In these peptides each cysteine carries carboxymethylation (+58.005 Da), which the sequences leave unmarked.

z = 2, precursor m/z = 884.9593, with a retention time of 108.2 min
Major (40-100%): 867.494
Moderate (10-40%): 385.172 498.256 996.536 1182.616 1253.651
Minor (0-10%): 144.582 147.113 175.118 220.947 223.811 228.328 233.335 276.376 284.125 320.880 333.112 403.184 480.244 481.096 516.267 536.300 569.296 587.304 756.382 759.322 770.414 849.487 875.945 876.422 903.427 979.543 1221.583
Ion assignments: y1 +K 147.113, y9 867.494, y10 +E 996.536, y11 +W 1182.616, y12 +A 1253.651, b4 403.184, b5 +L 516.267, b6 +A 587.304, y9-H2O 849.487, b3-H2O 284.125, b4-H2O 385.172, b5-H2O 498.256, b6-H2O 569.296
Call: DSVTLAWEPPLIDGGAK (very likely)
Precursor mass error: -0.2 ppm | Matched intensity: 74% | Bonds covered: 6 of 16 | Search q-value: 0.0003 | Observed mass: 1767.904 Da | Order not shown by the fragments: D1-T4, P9-A16

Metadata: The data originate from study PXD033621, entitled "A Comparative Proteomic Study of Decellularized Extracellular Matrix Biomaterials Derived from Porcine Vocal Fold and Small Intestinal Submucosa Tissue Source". The sample was sourced from Sus scrofa. The sample: material: vocal fold; treatment: decellularized. The proteins were cleaved with trypsin. The mass spectrometer was Orbitrap Fusion.